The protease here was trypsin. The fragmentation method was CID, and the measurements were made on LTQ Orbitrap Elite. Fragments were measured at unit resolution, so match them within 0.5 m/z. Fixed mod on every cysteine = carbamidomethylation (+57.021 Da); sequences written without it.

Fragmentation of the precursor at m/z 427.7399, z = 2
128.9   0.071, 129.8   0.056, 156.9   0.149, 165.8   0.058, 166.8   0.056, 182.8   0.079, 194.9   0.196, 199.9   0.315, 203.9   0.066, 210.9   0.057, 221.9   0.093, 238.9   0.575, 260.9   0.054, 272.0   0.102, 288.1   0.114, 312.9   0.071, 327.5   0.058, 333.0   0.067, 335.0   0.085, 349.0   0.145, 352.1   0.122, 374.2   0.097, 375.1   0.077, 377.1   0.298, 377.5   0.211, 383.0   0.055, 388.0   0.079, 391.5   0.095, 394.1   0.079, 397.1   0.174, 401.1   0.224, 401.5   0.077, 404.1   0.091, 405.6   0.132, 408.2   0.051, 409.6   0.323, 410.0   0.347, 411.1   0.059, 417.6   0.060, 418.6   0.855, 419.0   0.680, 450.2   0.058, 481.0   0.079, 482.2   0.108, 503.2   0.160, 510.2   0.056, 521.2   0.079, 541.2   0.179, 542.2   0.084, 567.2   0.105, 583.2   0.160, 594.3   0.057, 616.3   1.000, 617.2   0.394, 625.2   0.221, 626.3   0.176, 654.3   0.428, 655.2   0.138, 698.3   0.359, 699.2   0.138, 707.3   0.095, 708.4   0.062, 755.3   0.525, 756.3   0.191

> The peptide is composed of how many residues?
It contains 8 residues.

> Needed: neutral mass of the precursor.
853.465 Da, found by subtracting 1.00728 from the m/z and multiplying the difference by 2.

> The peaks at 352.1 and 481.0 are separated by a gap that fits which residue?
Delta = 128.9; match: glutamate (E) (residue mass 129.0).

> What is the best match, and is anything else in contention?
THLELGGK
P(correct): 99%

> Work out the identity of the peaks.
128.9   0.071 unassigned, 129.8   0.056 unassigned, 156.9   0.149 unassigned, 165.8   0.058 unassigned, 166.8   0.056 unassigned, 182.8   0.079 unassigned, 194.9   0.196 unassigned, 199.9   0.315 unassigned, 203.9   0.066 y2, 210.9   0.057 a2, 221.9   0.093 unassigned, 238.9   0.575 b2, 260.9   0.054 y3, 272.0   0.102 unassigned, 288.1   0.114 unassigned, 312.9   0.071 unassigned, 327.5   0.058 unassigned, 333.0   0.067 unassigned, 335.0   0.085 unassigned, 349.0   0.145 unassigned, 352.1   0.122 b3, 374.2   0.097 y4, 375.1   0.077 unassigned, 377.1   0.298 y7²⁺, 377.5   0.211 unassigned, 383.0   0.055 unassigned, 388.0   0.079 unassigned, 391.5   0.095 unassigned, 394.1   0.079 unassigned, 397.1   0.174 unassigned, 401.1   0.224 unassigned, 401.5   0.077 unassigned, 404.1   0.091 unassigned, 405.6   0.132 unassigned, 408.2   0.051 unassigned, 409.6   0.323 unassigned, 410.0   0.347 unassigned, 411.1   0.059 unassigned, 417.6   0.060 unassigned, 418.6   0.855 parent-H2O²⁺, 419.0   0.680 unassigned, 450.2   0.058 unassigned, 481.0   0.079 b4, 482.2   0.108 unassigned, 503.2   0.160 y5, 510.2   0.056 unassigned, 521.2   0.079 unassigned, 541.2   0.179 unassigned, 542.2   0.084 unassigned, 567.2   0.105 unassigned, 583.2   0.160 unassigned, 594.3   0.057 b5, 616.3   1.000 y6, 617.2   0.394 y6 13C, 625.2   0.221 unassigned, 626.3   0.176 unassigned, 654.3   0.428 unassigned, 655.2   0.138 unassigned, 698.3   0.359 unassigned, 699.2   0.138 unassigned, 707.3   0.095 unassigned, 708.4   0.062 unassigned, 755.3   0.525 unassigned, 756.3   0.191 unassigned

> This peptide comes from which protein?
Aminobutyraldehyde dehydrogenase (GGI64_004085, A0A7Z0E1R1, Rhizobium leguminosarum), residues 251 to 258 (shared; other genes: 23).

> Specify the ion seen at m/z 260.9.
The peak at m/z 260.9 comes from y3, that is, the last 3 residues (GGK), charge 1+.

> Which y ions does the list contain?
y2, y3, y4, y5, y6 and y7.